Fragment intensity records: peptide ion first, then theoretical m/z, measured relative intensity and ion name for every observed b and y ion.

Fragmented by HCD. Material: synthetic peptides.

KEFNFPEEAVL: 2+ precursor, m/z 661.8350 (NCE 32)
pk 132.102 161 "y1";
pk 231.170 218 "y2";
pk 258.145 21 "b2";
pk 382.192 51 "b6^2";
pk 405.213 68 "b3";
pk 446.714 72 "b7^2";
pk 511.235 112 "b8^2";
pk 519.256 52 "b4";
pk 546.753 48 "b9^2";
pk 657.345 59 "y6";
pk 666.325 434 "b5";
pk 763.377 34 "b6";
pk 892.420 255 "b7";
pk 1021.463 462 "b8";
pk 1065.525 43 "y9";
pk 1092.500 1000 "b9";
pk 1191.568 129 "b10"

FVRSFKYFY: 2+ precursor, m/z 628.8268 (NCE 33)
pk 182.081 831 "y1";
pk 329.150 596 "y2";
pk 403.245 170 "b3";
pk 464.756 758 "b7^2";
pk 538.290 601 "b8^2";
pk 620.308 301 "y4";
pk 637.346 351 "b5";
pk 765.441 1000 "b6";
pk 928.504 481 "b7"

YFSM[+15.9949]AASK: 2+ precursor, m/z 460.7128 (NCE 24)
pk 147.113 70 "y1";
pk 234.145 35 "y2";
pk 305.182 18 "y3";
pk 311.139 216 "b2";
pk 376.219 42 "y4";
pk 379.181 47 "y7^2";
pk 398.171 17 "b3";
pk 523.254 44 "y5";
pk 610.286 1000 "y6";
pk 757.355 281 "y7"